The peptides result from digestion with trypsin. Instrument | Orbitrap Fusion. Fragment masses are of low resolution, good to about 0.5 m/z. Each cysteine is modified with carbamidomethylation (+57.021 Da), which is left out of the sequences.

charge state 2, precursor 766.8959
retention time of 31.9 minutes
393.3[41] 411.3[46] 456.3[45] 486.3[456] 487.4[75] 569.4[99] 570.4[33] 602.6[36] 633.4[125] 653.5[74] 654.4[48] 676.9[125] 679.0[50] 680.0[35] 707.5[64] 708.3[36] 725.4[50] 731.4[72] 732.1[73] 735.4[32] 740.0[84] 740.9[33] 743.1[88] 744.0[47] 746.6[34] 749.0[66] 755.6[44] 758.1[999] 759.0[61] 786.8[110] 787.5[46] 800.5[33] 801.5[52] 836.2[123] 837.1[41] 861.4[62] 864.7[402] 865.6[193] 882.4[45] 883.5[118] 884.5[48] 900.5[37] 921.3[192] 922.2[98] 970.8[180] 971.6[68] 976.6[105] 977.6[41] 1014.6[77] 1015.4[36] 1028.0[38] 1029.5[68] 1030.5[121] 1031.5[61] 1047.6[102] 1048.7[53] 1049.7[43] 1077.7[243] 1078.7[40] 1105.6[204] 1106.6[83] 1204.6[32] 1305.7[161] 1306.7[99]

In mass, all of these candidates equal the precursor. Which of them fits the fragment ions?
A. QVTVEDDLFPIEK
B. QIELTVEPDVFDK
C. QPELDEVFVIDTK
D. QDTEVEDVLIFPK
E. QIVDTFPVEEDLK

Best fit: A
Looking at matched b and y ions, we get 13 for A, 1 for B, 2 for C, 1 for D and 8 for E.

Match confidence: 0.99
What each peak is: 758.1 (precursor-18^2); 486.3 (y4); 1105.6 (y9); 1305.7 (y11); 633.4 (y5); 1030.5 (b9-17); 883.5 (b8-17); 976.6 (y8); 1047.6 (b9); 1306.7 (y11+i); 1106.6 (y9+i); 487.4 (y4+i); 653.5 (y11^2); 1029.5 (b9-18); 1031.5 (b9-17+i); 1048.7 (b9+i); 884.5 (b8-17+i); 411.3 (b4-17); 787.5 (b7); 977.6 (y8+i); 900.5 (b8); 746.6 (y6); 1204.6 (y10)